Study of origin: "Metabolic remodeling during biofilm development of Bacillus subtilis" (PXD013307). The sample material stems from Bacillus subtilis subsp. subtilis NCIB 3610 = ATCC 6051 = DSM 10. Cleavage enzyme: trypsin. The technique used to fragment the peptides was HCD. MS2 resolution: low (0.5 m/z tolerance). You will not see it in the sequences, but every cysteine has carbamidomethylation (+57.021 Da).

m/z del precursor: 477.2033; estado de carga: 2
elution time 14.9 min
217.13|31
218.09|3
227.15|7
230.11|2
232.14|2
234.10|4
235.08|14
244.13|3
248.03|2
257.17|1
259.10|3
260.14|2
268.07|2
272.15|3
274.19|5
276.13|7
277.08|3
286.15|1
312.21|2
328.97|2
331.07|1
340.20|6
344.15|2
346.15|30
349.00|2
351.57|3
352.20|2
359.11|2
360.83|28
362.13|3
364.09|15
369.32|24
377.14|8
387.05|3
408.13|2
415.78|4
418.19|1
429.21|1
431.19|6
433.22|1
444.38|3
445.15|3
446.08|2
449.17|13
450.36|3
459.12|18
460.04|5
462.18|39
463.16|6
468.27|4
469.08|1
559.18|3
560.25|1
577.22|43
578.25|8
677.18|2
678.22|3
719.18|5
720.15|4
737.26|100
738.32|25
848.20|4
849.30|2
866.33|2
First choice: SECDTSVR
Chance of being right: 99%
PTMs: only the fixed ones
Explained intensity: 56%
Bond coverage: 4 of 7
Taxon: Bacillus subtilis
Precursor neutral mass: 952.392 Da
Order taken from the database: S1-E2, T5-S6, V7-R8
Peak annotations:
y6	737.26
y5	577.22
y4	462.18
b2	217.13
y6 isotope	738.32
y6++	369.32
b3	377.14
y5 isotope	578.25
y4 isotope	463.16
y2	274.19
y6-H2O	719.18
y7-H2O	848.20
y5-H2O	559.18
b3-H2O	359.11
a3	349.00